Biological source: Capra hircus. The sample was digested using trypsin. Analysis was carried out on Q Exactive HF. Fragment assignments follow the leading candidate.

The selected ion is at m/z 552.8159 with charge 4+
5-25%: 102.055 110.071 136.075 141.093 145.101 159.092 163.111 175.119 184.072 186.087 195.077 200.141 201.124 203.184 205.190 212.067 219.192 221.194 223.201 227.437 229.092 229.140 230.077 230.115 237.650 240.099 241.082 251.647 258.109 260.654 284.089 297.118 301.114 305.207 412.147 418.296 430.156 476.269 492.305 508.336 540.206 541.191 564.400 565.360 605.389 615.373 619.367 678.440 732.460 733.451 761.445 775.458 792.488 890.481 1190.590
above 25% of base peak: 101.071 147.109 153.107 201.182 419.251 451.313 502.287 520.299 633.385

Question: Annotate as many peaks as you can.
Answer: y1 451.313, y2 564.400, y3 678.440, y4 792.488, b1 419.251, b2 520.299, b3 633.385, b4 761.445, b5 890.481, b8 1190.590, y4-NH3 775.458, b2-H2O 502.287, b3-H2O 615.373, a2 492.305, a3 605.389, a4 733.451, int(AN) 186.087, int(NN) 229.092, int(ND) 230.077, int(QE) 258.109, int(AND) 301.114, int(EAND) 430.156, Q immonium 101.071, E immonium 102.055

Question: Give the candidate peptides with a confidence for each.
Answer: (itraq8)-NTLQEANDILNNLK(itraq8) 0.99

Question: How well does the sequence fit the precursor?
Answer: Against the calculated m/z of 552.8166, the error is -1.2 ppm.

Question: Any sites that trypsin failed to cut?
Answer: No.

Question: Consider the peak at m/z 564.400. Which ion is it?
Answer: m/z 564.400 corresponds to y2, i.e. the last 2 residues (LK), charge 1+.

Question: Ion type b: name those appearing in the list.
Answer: b1, b2, b3, b4, b5 and b8.